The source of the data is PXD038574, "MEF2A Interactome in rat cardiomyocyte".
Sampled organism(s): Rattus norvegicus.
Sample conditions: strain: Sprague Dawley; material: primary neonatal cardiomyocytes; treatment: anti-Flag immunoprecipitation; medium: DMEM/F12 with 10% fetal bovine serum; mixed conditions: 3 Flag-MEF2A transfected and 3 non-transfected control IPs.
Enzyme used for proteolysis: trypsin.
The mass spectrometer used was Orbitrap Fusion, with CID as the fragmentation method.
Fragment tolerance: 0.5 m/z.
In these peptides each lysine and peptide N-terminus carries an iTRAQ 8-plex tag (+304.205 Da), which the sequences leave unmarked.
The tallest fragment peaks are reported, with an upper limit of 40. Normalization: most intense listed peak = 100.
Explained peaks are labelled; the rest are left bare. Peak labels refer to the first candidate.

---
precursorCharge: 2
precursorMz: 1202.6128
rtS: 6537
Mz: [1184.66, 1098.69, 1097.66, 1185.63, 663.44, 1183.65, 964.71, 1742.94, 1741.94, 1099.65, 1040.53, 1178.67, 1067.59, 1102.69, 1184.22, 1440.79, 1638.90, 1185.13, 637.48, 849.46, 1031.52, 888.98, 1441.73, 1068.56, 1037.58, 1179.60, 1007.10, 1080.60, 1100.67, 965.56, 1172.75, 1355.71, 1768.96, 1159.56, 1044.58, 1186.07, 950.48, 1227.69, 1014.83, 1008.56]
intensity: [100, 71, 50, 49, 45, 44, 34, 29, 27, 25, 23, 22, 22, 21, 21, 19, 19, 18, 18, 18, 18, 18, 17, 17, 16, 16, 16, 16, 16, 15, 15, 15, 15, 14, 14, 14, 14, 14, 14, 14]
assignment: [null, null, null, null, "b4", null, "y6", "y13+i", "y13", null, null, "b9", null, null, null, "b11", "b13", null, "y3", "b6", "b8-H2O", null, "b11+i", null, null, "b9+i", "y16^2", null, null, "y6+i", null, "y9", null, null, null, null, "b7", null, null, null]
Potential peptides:
1. SVGDGETVEFDVVEGEK, 0.99
Modifications: only the fixed ones
Chemical formula: C90[13C]14H166N24[15N]2O38
Calculated mass: 2403.2267 Da
Cleavages seen: 9 of 16
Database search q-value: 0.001